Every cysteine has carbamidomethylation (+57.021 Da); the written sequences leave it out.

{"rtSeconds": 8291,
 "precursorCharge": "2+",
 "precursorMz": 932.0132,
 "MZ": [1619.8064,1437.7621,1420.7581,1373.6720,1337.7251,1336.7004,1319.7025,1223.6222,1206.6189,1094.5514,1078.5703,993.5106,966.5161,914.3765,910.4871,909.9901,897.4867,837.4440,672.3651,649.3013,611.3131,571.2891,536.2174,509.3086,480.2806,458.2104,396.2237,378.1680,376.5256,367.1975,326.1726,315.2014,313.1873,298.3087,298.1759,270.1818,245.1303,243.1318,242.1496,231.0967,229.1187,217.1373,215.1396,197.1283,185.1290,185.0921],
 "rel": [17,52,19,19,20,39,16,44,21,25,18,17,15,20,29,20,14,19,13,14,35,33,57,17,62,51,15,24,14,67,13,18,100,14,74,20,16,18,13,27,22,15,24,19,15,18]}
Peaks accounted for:
y5	611.3131
y8 +ILE	966.5161
y10 +EQ	1223.6222
y11 +L	1336.7004
y12 +T	1437.7621
b2 +LA	185.1290
b3 +Q	313.1873
b8	897.4867
y2-17	229.1187
y10-17	1206.6189
y11-17	1319.7025
y12-17	1420.7581
b5-18	509.3086
Candidates, best first: {"LAQLTLEQILEHLDNL": "fairly confident"}
Modified residues: none; Elemental formula: C83H139N21O27; Intensity explained: 33%; Bonds covered: 7 of 15; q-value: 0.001; Stretches of unproven order: L1-A2, E7-Q8, I9-E11, H12-L16

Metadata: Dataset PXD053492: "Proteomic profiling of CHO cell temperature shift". Derived from Cricetulus griseus. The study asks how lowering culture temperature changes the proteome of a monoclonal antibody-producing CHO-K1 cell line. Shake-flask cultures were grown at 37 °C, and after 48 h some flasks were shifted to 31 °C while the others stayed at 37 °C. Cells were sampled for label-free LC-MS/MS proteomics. Sample details: strain: CHO-K1 (monoclonal antibody producing); material: cells; medium: SFM-II; treatment: 37 °C (no shift). Digestion enzyme: trypsin. Which instrument and fragmentation? Orbitrap Eclipse and HCD.